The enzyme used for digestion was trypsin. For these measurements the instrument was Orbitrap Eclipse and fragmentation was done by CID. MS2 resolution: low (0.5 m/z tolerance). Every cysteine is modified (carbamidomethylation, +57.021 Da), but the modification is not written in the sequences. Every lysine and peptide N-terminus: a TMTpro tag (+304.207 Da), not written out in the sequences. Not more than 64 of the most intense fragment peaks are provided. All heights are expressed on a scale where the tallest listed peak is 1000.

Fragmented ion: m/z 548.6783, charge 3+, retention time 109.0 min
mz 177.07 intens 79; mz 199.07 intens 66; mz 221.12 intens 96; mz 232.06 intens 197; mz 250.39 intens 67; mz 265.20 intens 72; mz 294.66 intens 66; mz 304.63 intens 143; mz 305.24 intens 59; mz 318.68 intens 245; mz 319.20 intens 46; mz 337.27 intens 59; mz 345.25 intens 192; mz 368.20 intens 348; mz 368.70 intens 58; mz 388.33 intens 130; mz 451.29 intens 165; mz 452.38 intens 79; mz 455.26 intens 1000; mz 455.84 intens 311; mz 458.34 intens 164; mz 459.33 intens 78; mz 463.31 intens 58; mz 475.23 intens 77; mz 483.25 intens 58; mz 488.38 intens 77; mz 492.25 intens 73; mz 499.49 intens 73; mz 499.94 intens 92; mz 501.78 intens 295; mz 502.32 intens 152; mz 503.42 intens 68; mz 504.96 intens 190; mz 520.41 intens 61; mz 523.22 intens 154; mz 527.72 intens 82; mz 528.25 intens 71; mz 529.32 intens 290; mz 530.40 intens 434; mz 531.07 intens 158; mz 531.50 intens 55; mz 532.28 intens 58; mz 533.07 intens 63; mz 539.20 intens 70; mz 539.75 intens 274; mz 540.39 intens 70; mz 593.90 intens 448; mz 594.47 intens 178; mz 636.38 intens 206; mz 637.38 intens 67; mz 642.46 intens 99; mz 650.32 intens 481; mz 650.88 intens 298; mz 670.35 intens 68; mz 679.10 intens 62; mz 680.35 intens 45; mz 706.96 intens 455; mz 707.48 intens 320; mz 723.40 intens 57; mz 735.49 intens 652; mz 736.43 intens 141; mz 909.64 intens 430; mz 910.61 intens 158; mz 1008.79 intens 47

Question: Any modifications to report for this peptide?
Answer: Yes, it bears oxidation on M1.

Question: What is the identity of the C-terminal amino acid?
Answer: Arginine, i.e. R.

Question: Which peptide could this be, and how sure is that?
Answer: M[+15.9949]AIVPAVLALLGR (almost certain, 99%)

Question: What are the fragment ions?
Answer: 232.06 [y2], 265.20 [y5^2], 318.68 [b3^2], 345.25 [y3], 368.20 [b4^2], 455.26 [y9^2], 458.34 [y4], 501.78 [b7^2], 504.96 [y10^2], 523.22 [b2], 529.32 [y5], 593.90 [b9^2], 636.38 [b3], 637.38 [b3 13C], 642.46 [y6], 650.32 [b10^2], 706.96 [b11^2], 735.49 [b4 or b12^2], 909.64 [y9], 910.61 [y9 13C], 1008.79 [y10]